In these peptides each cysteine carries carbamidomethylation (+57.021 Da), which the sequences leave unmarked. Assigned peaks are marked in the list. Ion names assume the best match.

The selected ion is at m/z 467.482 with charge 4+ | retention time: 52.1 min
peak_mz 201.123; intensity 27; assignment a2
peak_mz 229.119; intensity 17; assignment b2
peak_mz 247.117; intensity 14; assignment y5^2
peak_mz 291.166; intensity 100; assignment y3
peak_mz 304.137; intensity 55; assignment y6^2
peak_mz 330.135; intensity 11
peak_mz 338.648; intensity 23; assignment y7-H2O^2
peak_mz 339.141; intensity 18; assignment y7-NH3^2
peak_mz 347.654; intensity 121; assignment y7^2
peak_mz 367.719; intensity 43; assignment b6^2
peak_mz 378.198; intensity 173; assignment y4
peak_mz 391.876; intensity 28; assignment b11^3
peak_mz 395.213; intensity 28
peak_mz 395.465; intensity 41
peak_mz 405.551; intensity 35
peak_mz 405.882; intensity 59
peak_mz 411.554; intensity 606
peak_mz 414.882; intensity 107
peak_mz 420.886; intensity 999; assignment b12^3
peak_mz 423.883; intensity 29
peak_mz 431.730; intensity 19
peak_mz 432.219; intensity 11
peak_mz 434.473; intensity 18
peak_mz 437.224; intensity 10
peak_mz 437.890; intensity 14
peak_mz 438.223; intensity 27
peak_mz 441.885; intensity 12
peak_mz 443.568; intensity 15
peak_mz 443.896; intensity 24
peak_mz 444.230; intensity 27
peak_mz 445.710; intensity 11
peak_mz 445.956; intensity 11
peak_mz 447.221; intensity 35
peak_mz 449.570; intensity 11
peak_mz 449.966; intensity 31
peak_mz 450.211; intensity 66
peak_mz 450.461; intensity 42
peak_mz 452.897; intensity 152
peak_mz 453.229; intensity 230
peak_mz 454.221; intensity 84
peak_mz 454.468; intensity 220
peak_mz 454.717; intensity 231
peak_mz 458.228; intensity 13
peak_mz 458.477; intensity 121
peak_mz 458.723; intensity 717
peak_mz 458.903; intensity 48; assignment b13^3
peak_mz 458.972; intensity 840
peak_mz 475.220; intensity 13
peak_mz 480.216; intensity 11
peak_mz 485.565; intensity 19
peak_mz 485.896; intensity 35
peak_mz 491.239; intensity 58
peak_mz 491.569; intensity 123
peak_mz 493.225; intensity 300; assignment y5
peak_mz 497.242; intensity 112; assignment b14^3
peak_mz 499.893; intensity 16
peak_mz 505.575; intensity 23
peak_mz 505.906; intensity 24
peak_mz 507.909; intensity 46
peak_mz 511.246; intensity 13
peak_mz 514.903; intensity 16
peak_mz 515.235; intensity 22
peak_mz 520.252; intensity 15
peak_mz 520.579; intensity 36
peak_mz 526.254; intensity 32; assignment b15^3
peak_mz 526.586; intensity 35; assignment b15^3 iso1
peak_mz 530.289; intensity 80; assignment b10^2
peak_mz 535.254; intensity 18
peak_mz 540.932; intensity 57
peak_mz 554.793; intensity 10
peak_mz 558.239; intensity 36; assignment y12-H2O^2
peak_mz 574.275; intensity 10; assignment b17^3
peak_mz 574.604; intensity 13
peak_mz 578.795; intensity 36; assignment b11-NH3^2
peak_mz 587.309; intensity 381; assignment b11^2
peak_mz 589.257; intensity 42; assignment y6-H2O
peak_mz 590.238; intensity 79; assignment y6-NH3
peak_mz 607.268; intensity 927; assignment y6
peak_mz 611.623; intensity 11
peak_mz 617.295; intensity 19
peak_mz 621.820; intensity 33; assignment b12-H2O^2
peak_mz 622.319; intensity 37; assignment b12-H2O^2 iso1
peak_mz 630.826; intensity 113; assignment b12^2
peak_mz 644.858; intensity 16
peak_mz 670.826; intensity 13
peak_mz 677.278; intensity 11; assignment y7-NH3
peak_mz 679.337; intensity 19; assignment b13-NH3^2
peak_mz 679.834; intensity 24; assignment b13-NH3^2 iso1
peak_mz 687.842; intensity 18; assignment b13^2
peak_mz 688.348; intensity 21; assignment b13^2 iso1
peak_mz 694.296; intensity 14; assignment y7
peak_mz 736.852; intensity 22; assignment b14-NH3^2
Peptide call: DLVHRLPGGNNSNN(+0.98)SGSK (98%)
Modified residues: deamidation on N14
Molecular formula: C75H123N27O29
Calculated mass: 1865.8980 Da
Bond coverage: 9 of 17
Protein: Catenin delta-2 (Ctnnd2, O35927)
Location: 958-975
Species: Mus musculus
Residues whose order the peaks leave open: D1-L2, V3-L6, P7-N10, G16-S17

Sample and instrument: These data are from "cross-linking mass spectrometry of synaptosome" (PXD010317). Species of origin: Mus musculus. Synaptosomes/microsomes isolated by sucrose-gradient centrifugation, cross-linked with 1 mM DSSO, reduced, alkylated, Lys-C/trypsin digested, SCX fractionated; C18 reversed-phase LC on Orbitrap with CID-MS2-MS3-ETD-MS2 acquisition. Sample conditions: run type: fraction series; strain: C57BL/6; material: hippocampus; extract: synaptosome fraction; treatment: DSSO cross-linking; fraction: SCX fraction 17. Digested with trypsin. Spectra were recorded on LTQ Orbitrap Elite using CID fragmentation.